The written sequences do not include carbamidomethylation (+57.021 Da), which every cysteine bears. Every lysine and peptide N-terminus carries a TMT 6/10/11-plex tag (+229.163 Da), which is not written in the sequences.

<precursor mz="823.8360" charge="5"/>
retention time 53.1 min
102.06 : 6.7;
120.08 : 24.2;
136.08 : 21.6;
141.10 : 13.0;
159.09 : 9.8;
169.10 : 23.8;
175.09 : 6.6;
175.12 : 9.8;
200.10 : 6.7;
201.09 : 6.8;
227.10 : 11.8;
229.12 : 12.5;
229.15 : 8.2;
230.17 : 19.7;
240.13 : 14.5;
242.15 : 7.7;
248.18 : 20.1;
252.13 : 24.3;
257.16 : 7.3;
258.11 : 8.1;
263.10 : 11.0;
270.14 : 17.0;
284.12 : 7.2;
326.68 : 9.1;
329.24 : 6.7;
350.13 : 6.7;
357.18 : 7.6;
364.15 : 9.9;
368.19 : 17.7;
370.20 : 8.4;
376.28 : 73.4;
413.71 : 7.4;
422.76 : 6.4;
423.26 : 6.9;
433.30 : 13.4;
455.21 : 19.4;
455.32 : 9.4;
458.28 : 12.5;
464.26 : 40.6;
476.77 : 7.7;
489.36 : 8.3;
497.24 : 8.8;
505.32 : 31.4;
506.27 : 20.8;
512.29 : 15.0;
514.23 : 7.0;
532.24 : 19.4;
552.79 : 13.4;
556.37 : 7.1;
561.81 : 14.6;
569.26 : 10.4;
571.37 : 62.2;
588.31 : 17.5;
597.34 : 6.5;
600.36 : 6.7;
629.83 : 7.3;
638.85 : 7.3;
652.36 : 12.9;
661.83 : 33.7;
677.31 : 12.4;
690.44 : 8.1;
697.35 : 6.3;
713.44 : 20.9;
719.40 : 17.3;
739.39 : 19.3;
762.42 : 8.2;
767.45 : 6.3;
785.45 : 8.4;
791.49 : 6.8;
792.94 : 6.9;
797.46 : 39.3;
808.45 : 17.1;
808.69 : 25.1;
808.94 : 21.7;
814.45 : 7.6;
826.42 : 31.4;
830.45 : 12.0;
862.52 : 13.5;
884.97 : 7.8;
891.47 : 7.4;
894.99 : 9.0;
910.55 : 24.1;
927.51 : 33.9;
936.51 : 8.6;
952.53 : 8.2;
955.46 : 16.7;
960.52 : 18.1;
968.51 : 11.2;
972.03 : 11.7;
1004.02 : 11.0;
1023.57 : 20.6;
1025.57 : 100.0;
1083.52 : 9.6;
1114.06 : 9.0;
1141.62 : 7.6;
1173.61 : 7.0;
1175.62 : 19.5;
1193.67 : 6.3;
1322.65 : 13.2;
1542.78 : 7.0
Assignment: VELPEIDPATFDLTPKPAAEEAPAAQESSM[+15.9949]EK
Match confidence: near certain
Next best: -
PTMs: oxidation on M30 | Formula: C173[13C]12H295N38[15N]3O61S | Monoisotopic mass: 4114.1276 Da | Protein's organism: Oceanidesulfovibrio marinus | Precursor neutral mass: 4114.144 Da | Stretches of unproven order: P4-E5, P8-A9, T10-E21, P23-A25
Ion assignments:
m/z 376.28: y1
m/z 505.32: y2
m/z 652.36: y3
m/z 326.68: y3++
m/z 739.39: y4
m/z 370.20: y4++
m/z 826.42: y5
m/z 413.71: y5++
m/z 955.46: y6
m/z 1083.52: y7
m/z 1322.65: y10
m/z 661.83: y10++
m/z 697.35: y11++
m/z 329.24: b1
m/z 458.28: b2
m/z 571.37: b3
m/z 797.46: b5
m/z 910.55: b6
m/z 1025.57: b7
m/z 1193.67: b9
m/z 762.42: y5-CH4SO
m/z 891.47: y6-CH4SO
m/z 629.83: y10-CH4SO++
m/z 240.13: internal-PAA
m/z 252.13: internal-PAT-H2O
m/z 270.14: internal-PAT
m/z 284.12: internal-DPA
m/z 364.15: internal-TFD
m/z 368.19: internal-PAAQ
m/z 455.21: internal-PEID
m/z 497.24: internal-PAAQE
m/z 532.24: internal-PATFD
m/z 556.37: internal-TPK
m/z 569.26: internal-PAAEEA
m/z 102.06: immonium E
m/z 120.08: immonium F
m/z 230.17: tag ion

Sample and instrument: Derived from Oceanidesulfovibrio marinus. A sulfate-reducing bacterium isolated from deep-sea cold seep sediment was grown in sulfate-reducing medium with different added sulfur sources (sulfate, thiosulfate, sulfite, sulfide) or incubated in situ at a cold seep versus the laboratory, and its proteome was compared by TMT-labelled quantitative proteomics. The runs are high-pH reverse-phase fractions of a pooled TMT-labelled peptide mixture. Conditions of this sample: run type: fraction series; strain: CS1; material: cells. Proteolysis was carried out with trypsin. The spectra come from Q Exactive Plus, and fragmentation was by HCD.